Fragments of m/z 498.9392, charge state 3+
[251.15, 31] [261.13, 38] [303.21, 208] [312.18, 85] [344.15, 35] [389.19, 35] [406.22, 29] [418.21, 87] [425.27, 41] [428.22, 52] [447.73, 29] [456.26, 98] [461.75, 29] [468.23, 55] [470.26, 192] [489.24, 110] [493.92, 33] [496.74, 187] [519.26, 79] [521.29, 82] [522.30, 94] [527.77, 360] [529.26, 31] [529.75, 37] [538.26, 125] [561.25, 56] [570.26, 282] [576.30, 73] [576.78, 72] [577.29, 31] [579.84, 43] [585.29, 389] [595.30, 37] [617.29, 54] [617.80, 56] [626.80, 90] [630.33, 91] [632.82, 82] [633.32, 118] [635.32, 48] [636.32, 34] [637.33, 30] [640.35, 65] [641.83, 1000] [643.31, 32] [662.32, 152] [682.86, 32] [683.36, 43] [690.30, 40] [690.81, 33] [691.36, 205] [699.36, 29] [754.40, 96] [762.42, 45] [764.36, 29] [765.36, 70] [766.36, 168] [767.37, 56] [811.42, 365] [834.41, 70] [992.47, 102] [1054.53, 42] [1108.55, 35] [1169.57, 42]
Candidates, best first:
* LVIDDKGNTNLHR 99%
Formula: C63H107N21O21 | Calculated monoisotopic mass: 1493.7950 Da | Error: +0.5 ppm | Intensity explained: 54% | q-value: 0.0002 | Protein match: Large ribosomal subunit protein uL4 (rplD, Q1D774) | Protein positions: 153-165 | Organism: Myxococcus xanthus | Measured neutral mass: 1493.796 Da | Order not shown by the fragments: T9-N10, H12-R13
Peak labels:
[251.15, 31](internal LH) [261.13, 38](unassigned) [303.21, 208](unassigned) [312.18, 85](y2) [344.15, 35](internal IDD) [389.19, 35](unassigned) [406.22, 29](y7^2) [418.21, 87](unassigned) [425.27, 41](y3) [428.22, 52](y11^3) [447.73, 29](unassigned) [456.26, 98](unassigned) [461.75, 29](y8-NH3^2) [468.23, 55](unassigned) [470.26, 192](y8^2) [489.24, 110](unassigned) [493.92, 33](unassigned) [496.74, 187](unassigned) [519.26, 79](y9-NH3^2) [521.29, 82](y4-H2O) [522.30, 94](unassigned) [527.77, 360](y9^2) [529.26, 31](unassigned) [529.75, 37](unassigned) [538.26, 125](unassigned) [561.25, 56](unassigned) [570.26, 282](unassigned) [576.30, 73](unassigned) [576.78, 72](y10-NH3^2) [577.29, 31](unassigned) [579.84, 43](unassigned) [585.29, 389](y10^2) [595.30, 37](unassigned) [617.29, 54](unassigned) [617.80, 56](unassigned) [626.80, 90](unassigned) [630.33, 91](unassigned) [632.82, 82](y11-H2O^2) [633.32, 118](y11-NH3^2) [635.32, 48](unassigned) [636.32, 34](unassigned) [637.33, 30](unassigned) [640.35, 65](y5) [641.83, 1000](y11^2) [643.31, 32](unassigned) [662.32, 152](unassigned) [682.86, 32](unassigned) [683.36, 43](unassigned) [690.30, 40](unassigned) [690.81, 33](unassigned) [691.36, 205](y12^2) [699.36, 29](unassigned) [754.40, 96](y6) [762.42, 45](unassigned) [764.36, 29](unassigned) [765.36, 70](unassigned) [766.36, 168](unassigned) [767.37, 56](unassigned) [811.42, 365](y7) [834.41, 70](unassigned) [992.47, 102](unassigned) [1054.53, 42](y9) [1108.55, 35](unassigned) [1169.57, 42](y10)

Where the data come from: The sample is from Myxococcus xanthus DK 1622. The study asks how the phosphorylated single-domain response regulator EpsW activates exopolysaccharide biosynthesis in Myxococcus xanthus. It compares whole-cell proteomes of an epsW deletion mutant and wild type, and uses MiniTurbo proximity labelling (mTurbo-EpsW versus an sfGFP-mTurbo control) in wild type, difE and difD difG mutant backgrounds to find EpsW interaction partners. Proteins were subjected to digestion with trypsin. Instrument used: Orbitrap Exploris 480. Fragmentation used: HCD.